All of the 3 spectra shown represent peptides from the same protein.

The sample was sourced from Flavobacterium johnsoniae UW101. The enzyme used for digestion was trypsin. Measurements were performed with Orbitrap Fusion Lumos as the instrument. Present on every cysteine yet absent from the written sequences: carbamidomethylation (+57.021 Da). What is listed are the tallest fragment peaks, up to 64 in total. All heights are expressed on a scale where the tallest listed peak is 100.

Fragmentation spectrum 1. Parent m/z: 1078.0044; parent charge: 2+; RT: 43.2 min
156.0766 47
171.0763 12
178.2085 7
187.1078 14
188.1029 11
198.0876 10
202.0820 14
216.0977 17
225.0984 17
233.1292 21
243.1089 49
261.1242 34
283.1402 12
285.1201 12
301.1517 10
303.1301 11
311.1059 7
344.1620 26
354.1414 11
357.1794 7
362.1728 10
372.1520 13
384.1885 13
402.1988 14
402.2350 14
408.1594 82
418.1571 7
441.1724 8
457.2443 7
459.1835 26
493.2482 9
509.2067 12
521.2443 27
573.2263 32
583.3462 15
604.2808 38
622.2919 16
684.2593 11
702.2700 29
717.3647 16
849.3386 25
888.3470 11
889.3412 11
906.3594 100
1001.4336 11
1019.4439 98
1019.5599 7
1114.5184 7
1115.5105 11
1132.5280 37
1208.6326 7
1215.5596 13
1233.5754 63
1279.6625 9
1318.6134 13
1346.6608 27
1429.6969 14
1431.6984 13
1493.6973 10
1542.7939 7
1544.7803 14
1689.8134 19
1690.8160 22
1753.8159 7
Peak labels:
| m/z | ion |
|---|---|
| 156.0766 | y1 |
| 243.1089 | y2 |
| 372.1520 | y3 |
| 459.1835 | y4 |
| 573.2263 | y5 |
| 702.2700 | y6 |
| 849.3386 | y7 |
| 906.3594 | y8 |
| 1019.4439 | y9 |
| 1132.5280 | y10 |
| 1233.5754 | y11 |
| 1346.6608 | y12 |
| 1493.6973 | y13 |
| 1753.8159 | y15 |
| 187.1078 | b2 |
| 301.1517 | b3 |
| 402.1988 | b4 |
| 225.0984 | y2-H2O |
| 354.1414 | y3-H2O |
| 441.1724 | y4-H2O |
| 684.2593 | y6-H2O |
| 888.3470 | y8-H2O |
| 889.3412 | y8-NH3 |
| 1001.4336 | y9-H2O |
| 1114.5184 | y10-H2O |
| 1115.5105 | y10-NH3 |
| 1215.5596 | y11-H2O |
| 1429.6969 | y13-CH4SO |
| 1689.8134 | y15-CH4SO |
| 283.1402 | b3-H2O |
| 384.1885 | b4-H2O |
| 188.1029 | internal-NT-CO |
| 198.0876 | internal-NT-H2O |
| 202.0820 | internal-SN |
| 216.0977 | internal-NT |
| 233.1292 | internal-PY-CO |
| 261.1242 | internal-PY |
| 285.1201 | internal-SNT-H2O |
| 303.1301 | internal-SNT |
| 311.1059 | internal-YM[+15.9949] |
| 344.1620 | internal-TPY-H2O |
| 362.1728 | internal-TPY |
| 408.1594 | internal-PYM[+15.9949] |
| 418.1571 | internal-NSES |
| 509.2067 | internal-TPYM[+15.9949] |
| 521.2443 | internal-PYM[+15.9949]I |
| 622.2919 | internal-PYM[+15.9949]IT |
| 1690.8160 | y15-CH4SO isotope |
Top candidate: VSNTPYM[+15.9949]ITILGFENSESH, probability 0.99

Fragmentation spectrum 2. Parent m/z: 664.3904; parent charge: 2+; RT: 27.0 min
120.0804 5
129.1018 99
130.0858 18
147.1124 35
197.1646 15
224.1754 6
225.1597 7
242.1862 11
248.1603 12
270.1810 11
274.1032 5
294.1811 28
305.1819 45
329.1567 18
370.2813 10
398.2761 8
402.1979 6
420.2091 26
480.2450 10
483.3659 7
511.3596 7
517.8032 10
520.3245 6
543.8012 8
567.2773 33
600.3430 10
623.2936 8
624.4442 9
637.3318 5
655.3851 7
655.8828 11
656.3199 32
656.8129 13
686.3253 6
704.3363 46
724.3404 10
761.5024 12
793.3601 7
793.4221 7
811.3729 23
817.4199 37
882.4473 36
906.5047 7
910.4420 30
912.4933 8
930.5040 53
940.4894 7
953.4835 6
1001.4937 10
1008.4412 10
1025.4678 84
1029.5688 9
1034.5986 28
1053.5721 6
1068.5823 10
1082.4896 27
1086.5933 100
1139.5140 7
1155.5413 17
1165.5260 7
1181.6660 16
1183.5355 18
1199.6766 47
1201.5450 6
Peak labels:
| m/z | ion |
|---|---|
| 147.1124 | y1 |
| 294.1811 | y2 |
| 480.2450 | y4 |
| 567.2773 | y5 |
| 704.3363 | y6 |
| 817.4199 | y7 |
| 930.5040 | y8 |
| 1029.5688 | y9 |
| 1086.5933 | y10 |
| 543.8012 | y10++ |
| 1199.6766 | y11 |
| 600.3430 | y11++ |
| 242.1862 | b2 |
| 398.2761 | b4 |
| 511.3596 | b5 |
| 624.4442 | b6 |
| 761.5024 | b7 |
| 1034.5986 | b10 |
| 517.8032 | b10++ |
| 1181.6660 | b11 |
| 129.1018 | y1-H2O |
| 130.0858 | y1-NH3 |
| 686.3253 | y6-H2O |
| 912.4933 | y8-H2O |
| 1068.5823 | y10-H2O |
| 224.1754 | b2-H2O |
| 225.1597 | b2-NH3 |
| 370.2813 | a4 |
| 483.3659 | a5 |
| 655.3851 | precursor-H2O++ |
| 655.8828 | precursor-NH3++ |
| 270.1810 | internal-LGV |
| 274.1032 | internal-SGE |
| 120.0804 | imm(F) |
Top candidate: KLGVLLHSGEFK, probability 0.99

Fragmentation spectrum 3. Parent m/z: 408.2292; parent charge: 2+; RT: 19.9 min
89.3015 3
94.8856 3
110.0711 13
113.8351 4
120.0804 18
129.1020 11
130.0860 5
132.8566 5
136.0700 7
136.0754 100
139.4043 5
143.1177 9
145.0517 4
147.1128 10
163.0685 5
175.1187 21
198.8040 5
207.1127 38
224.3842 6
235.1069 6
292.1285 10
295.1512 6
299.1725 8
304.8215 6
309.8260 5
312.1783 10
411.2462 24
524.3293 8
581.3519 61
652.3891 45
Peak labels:
| m/z | ion |
|---|---|
| 175.1187 | y1 |
| 312.1783 | y2 |
| 411.2462 | y3 |
| 524.3293 | y4 |
| 581.3519 | y5 |
| 652.3891 | y6 |
| 235.1069 | b2 |
| 292.1285 | b3 |
| 295.1512 | y2-NH3 |
| 207.1127 | a2 |
| 110.0711 | imm(H) |
| 136.0754 | imm(Y) |
Top candidate: YAGIVHR, probability 0.99

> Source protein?
Hypothetical lipoprotein (Fjoh_3290, A5FER3).

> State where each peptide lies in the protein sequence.
YAGIVHR (84-90), KLGVLLHSGEFK (313-324), VSNTPYMITILGFENSESH (386-404).

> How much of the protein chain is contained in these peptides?
They account for 38 of the protein's 404 residues (9%).